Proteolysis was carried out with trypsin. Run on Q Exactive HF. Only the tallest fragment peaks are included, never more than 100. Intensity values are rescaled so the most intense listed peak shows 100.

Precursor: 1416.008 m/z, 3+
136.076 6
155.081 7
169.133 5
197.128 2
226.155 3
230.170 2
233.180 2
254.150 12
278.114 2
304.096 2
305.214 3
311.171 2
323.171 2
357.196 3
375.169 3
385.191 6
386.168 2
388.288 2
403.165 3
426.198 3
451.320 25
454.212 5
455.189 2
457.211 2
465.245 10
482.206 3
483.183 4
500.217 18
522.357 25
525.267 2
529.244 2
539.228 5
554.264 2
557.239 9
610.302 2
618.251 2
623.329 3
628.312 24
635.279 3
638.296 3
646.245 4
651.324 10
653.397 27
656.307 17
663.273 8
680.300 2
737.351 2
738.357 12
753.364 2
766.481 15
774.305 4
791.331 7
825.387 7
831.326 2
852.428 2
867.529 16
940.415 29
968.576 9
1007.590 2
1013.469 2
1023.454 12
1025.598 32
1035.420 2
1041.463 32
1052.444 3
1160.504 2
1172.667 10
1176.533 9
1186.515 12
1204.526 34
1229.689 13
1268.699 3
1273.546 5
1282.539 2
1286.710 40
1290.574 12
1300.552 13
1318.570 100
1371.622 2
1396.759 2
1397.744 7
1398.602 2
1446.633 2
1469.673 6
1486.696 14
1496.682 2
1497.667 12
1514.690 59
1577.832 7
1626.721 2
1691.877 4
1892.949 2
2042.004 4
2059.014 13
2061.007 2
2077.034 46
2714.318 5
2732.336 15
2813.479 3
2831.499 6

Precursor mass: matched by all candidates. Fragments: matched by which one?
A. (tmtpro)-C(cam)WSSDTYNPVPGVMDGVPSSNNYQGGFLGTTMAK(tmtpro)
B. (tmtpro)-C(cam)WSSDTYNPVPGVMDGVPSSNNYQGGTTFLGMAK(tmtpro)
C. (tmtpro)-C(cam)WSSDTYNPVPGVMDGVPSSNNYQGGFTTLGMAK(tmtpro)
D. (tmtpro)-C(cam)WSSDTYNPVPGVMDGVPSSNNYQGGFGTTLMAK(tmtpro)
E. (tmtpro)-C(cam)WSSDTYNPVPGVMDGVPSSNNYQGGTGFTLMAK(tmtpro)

Answer: D

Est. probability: 0.99
Assigned peaks:
- b8, 1318.57
- b10, 1514.69
- y17, 2077.03
- y10, 1286.71
- b7, 1204.53
- y7, 1025.60
- b6, 1041.46
- b5, 940.42
- y3, 653.40
- y1, 451.32
- y2, 522.36
- int. PGVMD, 500.22
- y5, 867.53
- y4, 766.48
- y24, 2732.34
- a10, 1486.70
- b8-H2O, 1300.55
- y17-H2O, 2059.01
- y9, 1229.69
- b6-H2O, 1023.45
- b7-H2O, 1186.52
- b10-NH3, 1497.67
- b3, 738.36
- int. VPG, 254.15
- a8, 1290.57
- y8, 1172.67
- b2, 651.32
- b1, 465.25
- a7, 1176.53
- y6, 968.58
- int. PGVMDG, 557.24
- int. PSSNNY, 663.27
- b4, 825.39
- y11-NH3, 1397.74
- y12, 1577.83
- int. PG, 155.08
- imm(Y), 136.08
- int. PGVM, 385.19
- y24-H2O, 2714.32
- int. PV-CO, 169.13
- y13, 1691.88
- int. GVMD, 403.17
- a2, 623.33
- y10-H2O, 1268.70
- int. YNP, 375.17
- whole tag, 305.21
- int. PSSN, 386.17
- int. NPV, 311.17
- a6, 1013.47
- int. MDG, 304.10
- y11-H2O, 1396.76
- b9-NH3, 1398.60
- int. YN, 278.11
- y7-H2O, 1007.59
- int. PV, 197.13
- b10-H2O, 1496.68
- y15, 1892.95